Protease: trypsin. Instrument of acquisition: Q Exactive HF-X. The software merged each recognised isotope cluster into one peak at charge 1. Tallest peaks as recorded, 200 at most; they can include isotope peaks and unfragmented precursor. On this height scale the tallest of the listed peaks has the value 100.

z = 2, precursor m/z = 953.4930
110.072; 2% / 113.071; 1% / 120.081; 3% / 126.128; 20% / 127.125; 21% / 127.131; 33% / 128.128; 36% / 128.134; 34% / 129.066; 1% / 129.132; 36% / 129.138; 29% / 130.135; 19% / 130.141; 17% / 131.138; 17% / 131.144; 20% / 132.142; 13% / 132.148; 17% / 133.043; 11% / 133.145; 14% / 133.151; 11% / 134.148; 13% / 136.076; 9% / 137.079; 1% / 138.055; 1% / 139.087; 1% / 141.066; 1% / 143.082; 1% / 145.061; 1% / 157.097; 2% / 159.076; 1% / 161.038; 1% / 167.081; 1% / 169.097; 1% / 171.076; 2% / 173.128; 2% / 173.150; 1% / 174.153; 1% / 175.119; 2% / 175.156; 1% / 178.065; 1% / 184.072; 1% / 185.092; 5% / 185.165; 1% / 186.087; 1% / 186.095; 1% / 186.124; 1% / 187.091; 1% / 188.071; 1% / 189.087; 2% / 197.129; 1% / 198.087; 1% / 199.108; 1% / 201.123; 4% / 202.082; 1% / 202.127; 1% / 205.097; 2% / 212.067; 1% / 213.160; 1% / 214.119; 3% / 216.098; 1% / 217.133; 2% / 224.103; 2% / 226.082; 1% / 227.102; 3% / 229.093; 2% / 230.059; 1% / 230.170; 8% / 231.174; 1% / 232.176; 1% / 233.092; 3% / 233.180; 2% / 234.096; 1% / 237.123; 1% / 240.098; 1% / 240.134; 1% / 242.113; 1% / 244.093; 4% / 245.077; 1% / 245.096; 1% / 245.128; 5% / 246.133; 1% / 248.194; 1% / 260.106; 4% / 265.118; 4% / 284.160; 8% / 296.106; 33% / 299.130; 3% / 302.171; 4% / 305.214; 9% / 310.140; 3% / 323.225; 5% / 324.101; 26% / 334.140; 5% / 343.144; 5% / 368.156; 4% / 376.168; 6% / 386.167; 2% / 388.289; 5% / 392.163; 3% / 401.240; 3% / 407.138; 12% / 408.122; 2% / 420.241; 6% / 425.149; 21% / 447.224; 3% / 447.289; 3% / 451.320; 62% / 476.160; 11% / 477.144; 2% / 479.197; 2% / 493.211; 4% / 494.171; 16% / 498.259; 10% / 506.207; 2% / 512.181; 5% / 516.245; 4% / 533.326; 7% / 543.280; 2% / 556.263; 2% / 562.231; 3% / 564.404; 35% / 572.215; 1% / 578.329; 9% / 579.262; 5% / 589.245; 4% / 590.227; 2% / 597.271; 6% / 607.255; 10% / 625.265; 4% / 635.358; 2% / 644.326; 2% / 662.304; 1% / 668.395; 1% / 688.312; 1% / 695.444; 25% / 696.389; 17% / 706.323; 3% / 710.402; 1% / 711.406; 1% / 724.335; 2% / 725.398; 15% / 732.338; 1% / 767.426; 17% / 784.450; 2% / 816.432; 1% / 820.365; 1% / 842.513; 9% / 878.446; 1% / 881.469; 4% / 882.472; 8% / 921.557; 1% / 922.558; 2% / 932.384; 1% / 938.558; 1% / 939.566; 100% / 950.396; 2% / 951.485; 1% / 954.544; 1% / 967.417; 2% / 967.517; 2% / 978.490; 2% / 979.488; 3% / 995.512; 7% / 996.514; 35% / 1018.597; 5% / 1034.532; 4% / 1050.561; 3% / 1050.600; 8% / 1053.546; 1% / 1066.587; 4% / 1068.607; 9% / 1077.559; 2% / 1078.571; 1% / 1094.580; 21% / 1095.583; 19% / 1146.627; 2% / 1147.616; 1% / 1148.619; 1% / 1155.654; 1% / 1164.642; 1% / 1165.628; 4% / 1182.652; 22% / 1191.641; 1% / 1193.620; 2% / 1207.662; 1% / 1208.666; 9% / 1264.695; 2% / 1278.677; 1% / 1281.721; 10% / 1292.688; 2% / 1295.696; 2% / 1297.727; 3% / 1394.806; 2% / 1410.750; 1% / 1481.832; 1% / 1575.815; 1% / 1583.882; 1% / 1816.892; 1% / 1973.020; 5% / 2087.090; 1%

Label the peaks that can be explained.
120.081 -> F immonium, 126.128 -> reporter ion, 127.125 -> reporter ion, 127.131 -> reporter ion, 128.128 -> reporter ion, 128.134 -> reporter ion, 129.132 -> reporter ion, 129.138 -> reporter ion, 130.135 -> reporter ion, 130.141 -> reporter ion, 131.138 -> reporter ion, 131.144 -> reporter ion, 132.142 -> reporter ion, 132.148 -> reporter ion, 133.043 -> C(cam) immonium, 133.145 -> reporter ion, 133.151 -> reporter ion, 134.148 -> reporter ion, 136.076 -> Y immonium, 137.079 -> Y immonium+i, 171.076 -> int. TS-H2O, 173.128 -> int. SL-CO, 185.165 -> int. LV-CO, 186.124 -> int. VN-CO, 189.087 -> int. TS, 199.108 -> int. EP-CO, 201.123 -> int. SL, 202.127 -> int. SL+i, 213.160 -> int. LV, 214.119 -> int. VN, 216.098 -> int. NE-CO, 217.133 -> int. PF-CO, 226.082 -> int. NE-H2O, 227.102 -> int. EP, 237.123 -> int. YT-CO, 244.093 -> int. NE, 245.096 -> int. NE+i, 245.128 -> int. PF, 246.133 -> int. PF+i, 265.118 -> int. YT, 284.160 -> int. TSL-H2O, 296.106 -> a_2, 302.171 -> int. TSL, 305.214 -> whole tag, 324.101 -> b_2, 376.168 -> int. PFM, 401.240 -> int. TSLV, 407.138 -> b_3-H2O, 425.149 -> b_3, 451.320 -> y_1, 494.171 -> b_4-H2O, 512.181 -> b_4, 564.404 -> y_2, 597.271 -> a_5, 607.255 -> b_5-H2O, 625.265 -> b_5, 695.444 -> y_3, 706.323 -> b_6-H2O, 724.335 -> b_6, 820.365 -> b_7-H2O, 842.513 -> y_4, 939.566 -> y_5, 950.396 -> b_8-NH3, 967.417 -> b_8, 1050.600 -> y_6-H2O, 1068.607 -> y_6, 1164.642 -> y_7-H2O, 1165.628 -> y_7-NH3, 1182.652 -> y_7, 1264.695 -> y_8-NH3, 1281.721 -> y_8, 1394.806 -> y_9, 1481.832 -> y_10

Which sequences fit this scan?
C(+57.02)YTSLVNEPFMLK(+304.21)
Confidence in the match: 0.99
Runners-up: none found

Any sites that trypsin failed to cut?
None.

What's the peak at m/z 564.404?
m/z 564.404 is identified as y_2, representing the last 2 residues (LK), charge 1+.

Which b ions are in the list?
b2, b3, b4, b5, b6 and b8.